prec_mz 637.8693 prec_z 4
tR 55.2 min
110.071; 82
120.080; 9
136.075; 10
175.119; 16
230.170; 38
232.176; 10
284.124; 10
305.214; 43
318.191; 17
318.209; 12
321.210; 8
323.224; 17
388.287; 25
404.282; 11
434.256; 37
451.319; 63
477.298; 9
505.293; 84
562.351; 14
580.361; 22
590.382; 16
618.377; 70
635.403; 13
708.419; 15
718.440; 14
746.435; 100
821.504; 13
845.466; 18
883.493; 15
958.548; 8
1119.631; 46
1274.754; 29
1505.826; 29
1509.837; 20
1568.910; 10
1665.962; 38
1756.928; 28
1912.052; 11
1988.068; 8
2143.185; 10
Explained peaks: 451.319 y(1); 580.361 y(2); 708.419 y(3); 821.504 y(4); 1568.910 y(8); 1665.962 y(9); 434.256 b(1); 505.293 b(2); 618.377 b(3); 746.435 b(4); 883.493 b(5); 562.351 y(2)-H2O; 477.298 a(2); 590.382 a(3); 718.440 a(4); 284.124 PAD internal; 845.466 PADEK[TMTpro] internal; 958.548 PADEK[TMTpro]L internal; 110.071 imm H; 305.214 tag ion
Possible peptides:
#1 [TMTpro]-EAIQHPADEK[TMTpro]LQEK[TMTpro] | firm
PTMs: a TMTpro tag on the N-terminus, a TMTpro tag on K10 and a TMTpro tag on K14
Molecular formula: C94[13C]21H189N23[15N]6O34
Calculated monoisotopic mass: 2547.4478 Da
Error: +0.1 ppm
Intensity explained: 65%
Protein's organism: Mus musculus

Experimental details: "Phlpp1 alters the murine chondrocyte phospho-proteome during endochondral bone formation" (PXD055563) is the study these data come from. organism=Mus musculus. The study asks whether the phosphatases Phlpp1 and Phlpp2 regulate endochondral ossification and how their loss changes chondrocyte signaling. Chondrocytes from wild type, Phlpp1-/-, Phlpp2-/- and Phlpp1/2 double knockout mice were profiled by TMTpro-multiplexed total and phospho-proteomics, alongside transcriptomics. Experimental condition: material: chondrocytes; extract: total protein (unenriched); fraction: 10. Proteins were digested with trypsin. Spectra were acquired on Orbitrap Fusion Lumos.